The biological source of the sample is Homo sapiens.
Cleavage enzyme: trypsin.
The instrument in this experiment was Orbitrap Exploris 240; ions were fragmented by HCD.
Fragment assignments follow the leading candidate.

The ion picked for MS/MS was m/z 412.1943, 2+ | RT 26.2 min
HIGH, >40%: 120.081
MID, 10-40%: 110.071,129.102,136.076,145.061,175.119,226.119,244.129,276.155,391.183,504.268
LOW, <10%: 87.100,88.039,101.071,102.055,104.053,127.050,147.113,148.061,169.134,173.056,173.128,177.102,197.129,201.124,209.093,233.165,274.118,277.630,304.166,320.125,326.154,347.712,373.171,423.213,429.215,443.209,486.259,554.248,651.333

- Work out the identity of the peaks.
  * 148.061 = y1 +E
* 276.155 = y2 +K
* 391.183 = y3 +D
* 504.268 = y4 +I
* 651.333 = y5 +F
* 173.056 = b2 +DG
* 320.125 = b3 +F
* 373.171 = y3-18
* 486.259 = y4-18
* 88.039 = a1
* 145.061 = a2
* 244.129 = DK internal
* 102.055 = immonium E
* 120.081 = immonium F

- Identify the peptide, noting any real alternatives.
  DGFIDKE
Certainty: 98%

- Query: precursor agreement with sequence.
  Theory gives m/z 412.1953; the error is then -2.3 ppm.

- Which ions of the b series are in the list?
  b2 and b3.